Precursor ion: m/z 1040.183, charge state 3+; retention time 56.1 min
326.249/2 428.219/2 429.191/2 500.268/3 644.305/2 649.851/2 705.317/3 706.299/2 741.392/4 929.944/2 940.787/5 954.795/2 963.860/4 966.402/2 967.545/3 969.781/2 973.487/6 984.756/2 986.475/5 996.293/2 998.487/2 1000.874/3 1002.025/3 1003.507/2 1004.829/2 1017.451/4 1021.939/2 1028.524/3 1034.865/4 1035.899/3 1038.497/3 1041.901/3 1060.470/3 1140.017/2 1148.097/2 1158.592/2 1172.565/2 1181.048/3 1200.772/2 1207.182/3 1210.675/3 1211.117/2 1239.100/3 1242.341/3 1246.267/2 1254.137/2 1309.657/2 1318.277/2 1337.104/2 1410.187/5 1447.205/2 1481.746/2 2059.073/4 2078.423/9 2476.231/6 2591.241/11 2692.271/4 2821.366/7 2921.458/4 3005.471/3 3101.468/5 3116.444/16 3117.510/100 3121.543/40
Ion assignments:
m/z 741.392: y6
m/z 973.487: y17^2
m/z 2059.073: y18 +L
m/z 2476.231: y22
m/z 2591.241: y23 +D
m/z 1410.187: y25^2 +DL
m/z 1060.470: b10
m/z 1140.017: b21^2
m/z 1017.451: b19-NH3^2
m/z 1181.048: b22-NH3^2
Best match: EAVDLDGSC(cam)ILYDANKNATEVVYFGNLK
Probability correct: 90%
Alternative assignments: n/a
Formula: C137H212N34O47S
Calculated mass: 3117.4965 Da

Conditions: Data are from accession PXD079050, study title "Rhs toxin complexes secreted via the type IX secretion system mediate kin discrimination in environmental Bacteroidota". The sample under study is from Chryseobacterium nematophagum. Experimental condition: material: culture supernatant (secreted proteins); time: overnight culture; extract: TCA precipitation. The sample was digested using trypsin. Analysis was carried out on timsTOF HT.